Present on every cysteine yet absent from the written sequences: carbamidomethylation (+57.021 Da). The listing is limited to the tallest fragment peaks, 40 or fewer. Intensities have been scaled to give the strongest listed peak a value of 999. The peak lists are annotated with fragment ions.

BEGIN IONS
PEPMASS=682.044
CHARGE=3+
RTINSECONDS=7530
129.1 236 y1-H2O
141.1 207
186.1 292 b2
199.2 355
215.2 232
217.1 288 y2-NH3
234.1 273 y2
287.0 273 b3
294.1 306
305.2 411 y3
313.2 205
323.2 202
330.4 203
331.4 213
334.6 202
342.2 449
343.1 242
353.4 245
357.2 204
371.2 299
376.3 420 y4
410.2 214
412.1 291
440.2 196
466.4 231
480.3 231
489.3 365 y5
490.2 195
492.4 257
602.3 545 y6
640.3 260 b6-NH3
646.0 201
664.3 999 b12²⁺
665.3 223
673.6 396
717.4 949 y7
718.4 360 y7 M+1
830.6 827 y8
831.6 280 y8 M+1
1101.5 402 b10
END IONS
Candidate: ANTLEKVESELLDLIAASK
Match probability: 0.99
PTMs: none
Formula: C89H154N22O32
Theoretical neutral mass: 2043.1100 Da
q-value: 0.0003
Protein match: ATP synthase subunit O, mitochondrial (LOC101244808, A0A3Q7EIY6)
Residues: 75-93
Taxon: Solanum lycopersicum
Neutral mass: 2043.110 Da
Stretches of unproven order: A1-N2, L4-E10, S18-K19

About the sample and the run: The sample comes from Solanum lycopersicum. Sample conditions: strain: Micro-Tom; material: fruit plastoglobules. Protease: trypsin. Source instrument: Orbitrap Exploris 480. Low-resolution MS/MS; allow 0.5 m/z on fragment masses.